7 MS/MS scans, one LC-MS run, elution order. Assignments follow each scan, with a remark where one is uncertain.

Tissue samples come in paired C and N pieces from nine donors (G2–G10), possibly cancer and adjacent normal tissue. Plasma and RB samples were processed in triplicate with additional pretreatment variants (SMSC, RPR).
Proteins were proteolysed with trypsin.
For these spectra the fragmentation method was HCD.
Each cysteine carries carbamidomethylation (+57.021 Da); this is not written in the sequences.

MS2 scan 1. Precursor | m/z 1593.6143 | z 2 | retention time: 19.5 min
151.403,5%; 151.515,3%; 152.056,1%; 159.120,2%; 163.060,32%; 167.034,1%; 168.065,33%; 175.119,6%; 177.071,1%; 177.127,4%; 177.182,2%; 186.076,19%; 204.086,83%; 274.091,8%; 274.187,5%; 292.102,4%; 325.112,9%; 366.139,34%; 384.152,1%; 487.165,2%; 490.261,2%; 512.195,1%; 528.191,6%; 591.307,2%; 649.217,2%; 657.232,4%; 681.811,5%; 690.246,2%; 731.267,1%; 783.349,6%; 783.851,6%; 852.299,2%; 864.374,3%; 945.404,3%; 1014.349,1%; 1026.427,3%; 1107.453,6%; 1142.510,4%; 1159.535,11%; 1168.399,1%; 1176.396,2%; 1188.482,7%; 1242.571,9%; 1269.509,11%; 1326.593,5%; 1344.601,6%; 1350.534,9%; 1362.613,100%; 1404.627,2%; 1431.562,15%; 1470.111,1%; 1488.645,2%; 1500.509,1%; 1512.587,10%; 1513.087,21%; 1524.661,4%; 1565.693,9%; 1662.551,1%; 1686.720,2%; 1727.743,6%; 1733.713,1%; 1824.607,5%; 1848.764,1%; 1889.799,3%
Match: YGYANTSEVR, glycosylated (about 2027 Da of glycan, composition uncertain)
Conf.: strong
Measured neutral mass: 3185.214 Da
Fragment matches:
151.403,5% = ?; 151.515,3% = ?; 152.056,1% = ?; 159.120,2% = ?; 163.060,32% = ?; 167.034,1% = ?; 168.065,33% = oxonium HexNAc-2H2O; 175.119,6% = y1; 177.071,1% = ?; 177.127,4% = ?; 177.182,2% = ?; 186.076,19% = oxonium HexNAc-H2O; 204.086,83% = oxonium HexNAc; 274.091,8% = ?; 274.187,5% = y2; 292.102,4% = ?; 325.112,9% = ?; 366.139,34% = oxonium HexHexNAc; 384.152,1% = b3; 487.165,2% = ?; 490.261,2% = y4; 512.195,1% = ?; 528.191,6% = oxonium Hex2HexNAc; 591.307,2% = y5; 649.217,2% = ?; 657.232,4% = ?; 681.811,5% = Y1²⁺; 690.246,2% = ?; 731.267,1% = ?; 783.349,6% = Y2²⁺; 783.851,6% = Y2²⁺ M+1; 852.299,2% = ?; 864.374,3% = Y3²⁺; 945.404,3% = Y4²⁺; 1014.349,1% = ?; 1026.427,3% = Y5²⁺; 1107.453,6% = ?; 1142.510,4% = ?; 1159.535,11% = Y0; 1168.399,1% = ?; 1176.396,2% = ?; 1188.482,7% = ?; 1242.571,9% = ?; 1269.509,11% = ?; 1326.593,5% = ?; 1344.601,6% = ?; 1350.534,9% = ?; 1362.613,100% = Y1; 1404.627,2% = ?; 1431.562,15% = ?; 1470.111,1% = ?; 1488.645,2% = ?; 1500.509,1% = ?; 1512.587,10% = ?; 1513.087,21% = ?; 1524.661,4% = ?; 1565.693,9% = Y2; 1662.551,1% = ?; 1686.720,2% = ?; 1727.743,6% = Y3; 1733.713,1% = ?; 1824.607,5% = ?; 1848.764,1% = ?; 1889.799,3% = Y4

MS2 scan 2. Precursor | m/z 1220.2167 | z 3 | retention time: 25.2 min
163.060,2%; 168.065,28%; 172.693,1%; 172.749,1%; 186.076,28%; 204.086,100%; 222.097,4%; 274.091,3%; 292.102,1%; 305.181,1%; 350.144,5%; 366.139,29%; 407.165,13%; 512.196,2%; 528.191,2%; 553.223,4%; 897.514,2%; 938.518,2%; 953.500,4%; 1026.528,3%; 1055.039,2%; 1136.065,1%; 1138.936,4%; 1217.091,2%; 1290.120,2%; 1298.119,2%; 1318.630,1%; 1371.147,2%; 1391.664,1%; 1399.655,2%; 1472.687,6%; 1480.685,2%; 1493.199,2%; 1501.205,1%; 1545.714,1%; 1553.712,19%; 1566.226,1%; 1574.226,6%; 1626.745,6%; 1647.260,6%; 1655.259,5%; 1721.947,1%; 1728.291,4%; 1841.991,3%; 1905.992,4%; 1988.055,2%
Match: unidentified
Measured neutral mass: 3657.628 Da

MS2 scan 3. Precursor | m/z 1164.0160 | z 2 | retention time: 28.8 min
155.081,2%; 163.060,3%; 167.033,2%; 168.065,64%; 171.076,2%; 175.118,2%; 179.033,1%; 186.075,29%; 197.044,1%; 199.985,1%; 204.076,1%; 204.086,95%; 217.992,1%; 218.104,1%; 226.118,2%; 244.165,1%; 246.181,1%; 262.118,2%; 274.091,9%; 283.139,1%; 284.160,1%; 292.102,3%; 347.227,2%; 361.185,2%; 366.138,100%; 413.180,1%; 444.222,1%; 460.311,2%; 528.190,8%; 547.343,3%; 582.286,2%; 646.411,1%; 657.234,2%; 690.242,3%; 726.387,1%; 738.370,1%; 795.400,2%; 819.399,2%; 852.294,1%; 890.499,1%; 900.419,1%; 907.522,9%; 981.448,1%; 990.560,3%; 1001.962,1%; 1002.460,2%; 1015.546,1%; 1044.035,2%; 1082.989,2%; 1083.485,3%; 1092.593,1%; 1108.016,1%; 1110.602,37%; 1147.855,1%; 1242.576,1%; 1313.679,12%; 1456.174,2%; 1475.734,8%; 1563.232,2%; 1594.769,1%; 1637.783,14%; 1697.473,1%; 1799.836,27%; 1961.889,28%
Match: FNVSLTVK, glycosylated (about 1420 Da of glycan, composition uncertain)
Conf.: strong
Measured neutral mass: 2326.017 Da
Fragment matches:
155.081,2% = ?; 163.060,3% = ?; 167.033,2% = ?; 168.065,64% = oxonium HexNAc-2H2O; 171.076,2% = ?; 175.118,2% = ?; 179.033,1% = ?; 186.075,29% = oxonium HexNAc-H2O; 197.044,1% = ?; 199.985,1% = ?; 204.076,1% = ?; 204.086,95% = oxonium HexNAc; 217.992,1% = ?; 218.104,1% = ?; 226.118,2% = ?; 244.165,1% = ?; 246.181,1% = y2; 262.118,2% = b2; 274.091,9% = ?; 283.139,1% = ?; 284.160,1% = ?; 292.102,3% = ?; 347.227,2% = y3; 361.185,2% = b3; 366.138,100% = oxonium HexHexNAc; 413.180,1% = ?; 444.222,1% = ?; 460.311,2% = y4; 528.190,8% = oxonium Hex2HexNAc; 547.343,3% = y5; 582.286,2% = ?; 646.411,1% = y6; 657.234,2% = ?; 690.242,3% = ?; 726.387,1% = ?; 738.370,1% = Y3²⁺; 795.400,2% = ?; 819.399,2% = Y4²⁺; 852.294,1% = ?; 890.499,1% = ?; 900.419,1% = Y5²⁺; 907.522,9% = Y0; 981.448,1% = ?; 990.560,3% = ?; 1001.962,1% = ?; 1002.460,2% = ?; 1015.546,1% = ?; 1044.035,2% = ?; 1082.989,2% = ?; 1083.485,3% = ?; 1092.593,1% = ?; 1108.016,1% = ?; 1110.602,37% = Y1; 1147.855,1% = ?; 1242.576,1% = ?; 1313.679,12% = Y2; 1456.174,2% = ?; 1475.734,8% = Y3; 1563.232,2% = ?; 1594.769,1% = ?; 1637.783,14% = Y4; 1697.473,1% = ?; 1799.836,27% = Y5; 1961.889,28% = ?

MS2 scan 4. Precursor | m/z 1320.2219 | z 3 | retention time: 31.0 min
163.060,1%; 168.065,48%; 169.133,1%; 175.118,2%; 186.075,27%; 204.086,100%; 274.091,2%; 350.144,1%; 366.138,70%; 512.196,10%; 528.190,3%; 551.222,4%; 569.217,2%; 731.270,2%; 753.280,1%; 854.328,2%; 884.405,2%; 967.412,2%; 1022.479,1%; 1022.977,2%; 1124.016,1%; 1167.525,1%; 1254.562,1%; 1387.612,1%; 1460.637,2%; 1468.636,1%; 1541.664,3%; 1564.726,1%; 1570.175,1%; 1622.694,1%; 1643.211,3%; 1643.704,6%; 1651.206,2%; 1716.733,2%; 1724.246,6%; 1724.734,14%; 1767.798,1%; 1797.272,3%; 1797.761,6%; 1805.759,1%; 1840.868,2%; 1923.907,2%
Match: YLPVNSSLLTSDCSER plus an N-glycan near 2118 Da; its composition is open
Conf.: strong
Measured neutral mass: 3957.644 Da
Fragment matches:
163.060,1% = ?; 168.065,48% = oxonium HexNAc-2H2O; 169.133,1% = ?; 175.118,2% = y1; 186.075,27% = oxonium HexNAc-H2O; 204.086,100% = oxonium HexNAc; 274.091,2% = ?; 350.144,1% = ?; 366.138,70% = oxonium HexHexNAc; 512.196,10% = oxonium HexHexNAcFuc; 528.190,3% = oxonium Hex2HexNAc; 551.222,4% = y4; 569.217,2% = ?; 731.270,2% = ?; 753.280,1% = y6; 854.328,2% = y7; 884.405,2% = ?; 967.412,2% = y8; 1022.479,1% = Y1²⁺; 1022.977,2% = Y1²⁺ M+1; 1124.016,1% = Y2²⁺; 1167.525,1% = y10; 1254.562,1% = y11; 1387.612,1% = ?; 1460.637,2% = ?; 1468.636,1% = ?; 1541.664,3% = ?; 1564.726,1% = y14; 1570.175,1% = ?; 1622.694,1% = ?; 1643.211,3% = ?; 1643.704,6% = ?; 1651.206,2% = ?; 1716.733,2% = ?; 1724.246,6% = ?; 1724.734,14% = ?; 1767.798,1% = ?; 1797.272,3% = ?; 1797.761,6% = ?; 1805.759,1% = ?; 1840.868,2% = Y0; 1923.907,2% = ?

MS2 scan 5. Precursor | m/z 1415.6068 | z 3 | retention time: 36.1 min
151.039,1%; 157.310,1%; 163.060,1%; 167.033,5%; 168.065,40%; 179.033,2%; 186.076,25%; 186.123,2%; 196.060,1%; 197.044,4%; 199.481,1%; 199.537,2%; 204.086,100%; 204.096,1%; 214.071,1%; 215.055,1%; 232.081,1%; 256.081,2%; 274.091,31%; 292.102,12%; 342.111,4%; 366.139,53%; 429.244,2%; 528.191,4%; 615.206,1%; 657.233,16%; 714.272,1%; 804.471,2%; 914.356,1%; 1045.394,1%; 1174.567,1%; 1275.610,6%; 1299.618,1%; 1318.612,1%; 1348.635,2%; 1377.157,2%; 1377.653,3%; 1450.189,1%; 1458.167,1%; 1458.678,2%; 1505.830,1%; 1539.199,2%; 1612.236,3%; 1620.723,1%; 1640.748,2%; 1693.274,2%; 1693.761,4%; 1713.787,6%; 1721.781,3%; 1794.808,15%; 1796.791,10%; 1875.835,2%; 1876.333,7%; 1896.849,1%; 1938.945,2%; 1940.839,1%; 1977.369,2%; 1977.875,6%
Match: LAGKPTHVN[Glycan:HexNAc4Hex4Fuc1NeuAc1]VSVVMAEVDGTCY
Conf.: strong
Precursor mass error: -4.3 ppm; Cleavages seen: 6 of 21; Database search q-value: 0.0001; Measured neutral mass: 4243.799 Da; Order not shown by the fragments: L1-V8, N9-V13, A15-E16, D18-T20, C21-Y22
Fragment matches:
151.039,1% = ?; 157.310,1% = ?; 163.060,1% = ?; 167.033,5% = ?; 168.065,40% = oxonium HexNAc-2H2O; 179.033,2% = ?; 186.076,25% = oxonium HexNAc-H2O; 186.123,2% = int(GK); 196.060,1% = ?; 197.044,4% = ?; 199.481,1% = ?; 199.537,2% = ?; 204.086,100% = oxonium HexNAc; 204.096,1% = ?; 214.071,1% = ?; 215.055,1% = ?; 232.081,1% = ?; 256.081,2% = ?; 274.091,31% = oxonium NeuAc-H2O; 292.102,12% = oxonium NeuAc; 342.111,4% = y2; 366.139,53% = oxonium HexHexNAc; 429.244,2% = ?; 528.191,4% = oxonium Hex2HexNAc; 615.206,1% = y5; 657.233,16% = oxonium HexHexNAcNeuAc; 714.272,1% = y6; 804.471,2% = b8; 914.356,1% = y8; 1045.394,1% = y9; 1174.567,1% = ?; 1275.610,6% = Y1²⁺; 1299.618,1% = ?; 1318.612,1% = ?; 1348.635,2% = Y1+Fuc²⁺; 1377.157,2% = Y2²⁺; 1377.653,3% = Y2²⁺ M+1; 1450.189,1% = Y2+Fuc²⁺; 1458.167,1% = Y3²⁺; 1458.678,2% = Y3²⁺ M+1; 1505.830,1% = ?; 1539.199,2% = Y4²⁺; 1612.236,3% = ?; 1620.723,1% = ?; 1640.748,2% = ?; 1693.274,2% = ?; 1693.761,4% = ?; 1713.787,6% = ?; 1721.781,3% = ?; 1794.808,15% = ?; 1796.791,10% = ?; 1875.835,2% = ?; 1876.333,7% = ?; 1896.849,1% = ?; 1938.945,2% = ?; 1940.839,1% = ?; 1977.369,2% = ?; 1977.875,6% = ?

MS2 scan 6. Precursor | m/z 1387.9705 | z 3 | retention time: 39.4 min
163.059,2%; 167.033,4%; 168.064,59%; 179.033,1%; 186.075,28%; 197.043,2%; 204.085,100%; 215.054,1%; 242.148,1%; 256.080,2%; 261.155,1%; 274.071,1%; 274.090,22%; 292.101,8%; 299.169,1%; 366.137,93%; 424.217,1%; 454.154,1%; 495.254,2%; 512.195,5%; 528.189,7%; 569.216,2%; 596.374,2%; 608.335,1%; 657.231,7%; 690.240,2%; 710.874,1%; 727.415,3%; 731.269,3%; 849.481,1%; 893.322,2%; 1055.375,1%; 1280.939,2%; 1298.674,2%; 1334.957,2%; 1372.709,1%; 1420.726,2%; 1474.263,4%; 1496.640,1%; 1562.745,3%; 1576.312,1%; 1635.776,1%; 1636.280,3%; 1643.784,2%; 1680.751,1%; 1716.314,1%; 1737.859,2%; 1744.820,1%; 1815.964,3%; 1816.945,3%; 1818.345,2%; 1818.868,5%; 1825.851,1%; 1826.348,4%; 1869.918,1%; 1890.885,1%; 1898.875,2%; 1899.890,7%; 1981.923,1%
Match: unknown
Measured neutral mass: 4160.890 Da

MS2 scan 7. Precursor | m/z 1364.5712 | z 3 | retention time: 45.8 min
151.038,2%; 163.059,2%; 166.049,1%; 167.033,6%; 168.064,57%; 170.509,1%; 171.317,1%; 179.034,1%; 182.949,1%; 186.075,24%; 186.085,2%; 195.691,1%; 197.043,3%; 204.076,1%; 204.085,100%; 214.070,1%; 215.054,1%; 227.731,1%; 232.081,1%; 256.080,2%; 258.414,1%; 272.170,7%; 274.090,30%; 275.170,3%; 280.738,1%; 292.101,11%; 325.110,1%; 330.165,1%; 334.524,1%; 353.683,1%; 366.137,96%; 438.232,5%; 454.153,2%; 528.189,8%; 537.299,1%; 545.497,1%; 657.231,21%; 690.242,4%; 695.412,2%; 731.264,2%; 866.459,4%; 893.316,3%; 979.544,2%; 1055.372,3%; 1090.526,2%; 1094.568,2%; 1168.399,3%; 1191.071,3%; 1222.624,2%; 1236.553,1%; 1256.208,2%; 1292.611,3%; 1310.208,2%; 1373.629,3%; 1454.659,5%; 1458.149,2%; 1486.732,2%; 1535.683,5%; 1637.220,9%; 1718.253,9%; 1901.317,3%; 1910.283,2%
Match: SLTFNETYQDISELVYGAK with an N-glycan of about 1914 Da, composition not settled
Conf.: strong
Measured neutral mass: 4090.692 Da
Fragment matches:
151.038,2% = ?; 163.059,2% = ?; 166.049,1% = ?; 167.033,6% = ?; 168.064,57% = oxonium HexNAc-2H2O; 170.509,1% = ?; 171.317,1% = ?; 179.034,1% = ?; 182.949,1% = ?; 186.075,24% = oxonium HexNAc-H2O; 186.085,2% = ?; 195.691,1% = ?; 197.043,3% = ?; 204.076,1% = ?; 204.085,100% = oxonium HexNAc; 214.070,1% = ?; 215.054,1% = ?; 227.731,1% = ?; 232.081,1% = ?; 256.080,2% = ?; 258.414,1% = ?; 272.170,7% = ?; 274.090,30% = oxonium NeuAc-H2O; 275.170,3% = y3; 280.738,1% = ?; 292.101,11% = oxonium NeuAc; 325.110,1% = ?; 330.165,1% = int(ISE); 334.524,1% = ?; 353.683,1% = ?; 366.137,96% = oxonium HexHexNAc; 438.232,5% = y4; 454.153,2% = ?; 528.189,8% = oxonium Hex2HexNAc; 537.299,1% = y5; 545.497,1% = ?; 657.231,21% = oxonium HexHexNAcNeuAc; 690.242,4% = ?; 695.412,2% = ?; 731.264,2% = ?; 866.459,4% = y8; 893.316,3% = ?; 979.544,2% = y9; 1055.372,3% = ?; 1090.526,2% = ?; 1094.568,2% = y10; 1168.399,3% = ?; 1191.071,3% = Y1²⁺; 1222.624,2% = y11; 1236.553,1% = ?; 1256.208,2% = ?; 1292.611,3% = Y2²⁺; 1310.208,2% = ?; 1373.629,3% = Y3²⁺; 1454.659,5% = Y4²⁺; 1458.149,2% = ?; 1486.732,2% = y13; 1535.683,5% = Y5²⁺; 1637.220,9% = ?; 1718.253,9% = ?; 1901.317,3% = ?; 1910.283,2% = ?